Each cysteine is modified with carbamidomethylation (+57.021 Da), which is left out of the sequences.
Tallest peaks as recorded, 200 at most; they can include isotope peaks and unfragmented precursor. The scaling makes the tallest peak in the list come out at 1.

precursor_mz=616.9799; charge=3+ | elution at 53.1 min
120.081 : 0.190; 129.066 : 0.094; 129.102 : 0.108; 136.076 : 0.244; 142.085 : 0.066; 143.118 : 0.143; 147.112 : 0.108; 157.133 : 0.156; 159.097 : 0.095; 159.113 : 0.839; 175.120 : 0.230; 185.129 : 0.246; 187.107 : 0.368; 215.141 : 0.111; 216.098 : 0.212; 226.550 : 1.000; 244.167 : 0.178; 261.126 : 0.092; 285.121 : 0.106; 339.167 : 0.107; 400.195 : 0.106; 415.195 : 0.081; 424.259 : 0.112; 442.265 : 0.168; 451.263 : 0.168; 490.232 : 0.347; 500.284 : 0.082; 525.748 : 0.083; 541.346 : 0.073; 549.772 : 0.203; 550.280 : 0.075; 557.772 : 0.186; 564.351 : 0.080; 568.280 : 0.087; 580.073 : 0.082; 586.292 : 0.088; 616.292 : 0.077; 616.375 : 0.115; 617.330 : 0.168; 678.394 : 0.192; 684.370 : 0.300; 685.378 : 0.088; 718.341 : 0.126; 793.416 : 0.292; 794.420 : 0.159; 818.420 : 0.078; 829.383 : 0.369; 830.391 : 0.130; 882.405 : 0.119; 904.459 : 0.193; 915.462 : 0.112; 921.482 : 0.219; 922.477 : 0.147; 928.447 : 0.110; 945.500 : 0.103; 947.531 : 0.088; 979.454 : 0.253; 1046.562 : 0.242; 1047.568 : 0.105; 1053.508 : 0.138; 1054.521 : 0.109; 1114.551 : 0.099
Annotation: 175.120 is y1, 451.263 is y3, 564.351 is y4, 678.394 is y5, 793.416 is y6, 921.482 is y7, 568.280 is y9++, 400.195 is b3, 586.292 is b5, 829.383 is b7, 415.195 is b7++, 928.447 is b8, 904.459 is y7-NH3, 136.076 is immonium Y, 794.420 is y6 isotope, 830.391 is b7 isotope
Putative peptide: YVHSVQDVQDNLYLR
Match confidence: 99%
Modified residues: none | Precursor error: +0.7 ppm | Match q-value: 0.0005 | Cleavage: one end was not made by the enzyme

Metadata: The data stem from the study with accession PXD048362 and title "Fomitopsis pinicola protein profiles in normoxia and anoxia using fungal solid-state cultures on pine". Species sampled: Fomitopsis pinicola. Cleavage enzyme: trypsin. Run on Orbitrap Exploris 480.